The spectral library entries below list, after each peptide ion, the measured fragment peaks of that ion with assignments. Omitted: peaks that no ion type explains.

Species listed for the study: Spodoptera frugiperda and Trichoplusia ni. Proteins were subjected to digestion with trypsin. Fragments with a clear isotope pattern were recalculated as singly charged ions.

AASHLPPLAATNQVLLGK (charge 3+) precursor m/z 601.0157
129.103;263 y1-H2O
147.113;121 y1
186.124;222 y2-H2O
204.135;481 y2
317.217;364 y3
342.178;123 int(NQV)
344.158;58 int(TNQ)
367.170;196 b4
379.235;118 int(PPLA)
430.303;365 y4
450.272;181 int(PPLAA)
452.262;220 a5
455.264;95 int(NQVL)
480.256;871 b5
529.372;228 y5
577.309;1000 b6
646.371;190 a7
657.431;217 y6
674.362;634 b7
759.455;233 a8
771.471;461 y7
787.448;872 b8
858.486;771 b9
872.521;550 y8
929.522;269 b10
943.560;361 y9
996.581;106 y10-H2O
997.578;129 y10-NH3
1014.605;202 y10
1303.781;113 y13-H2O
Probability: 99%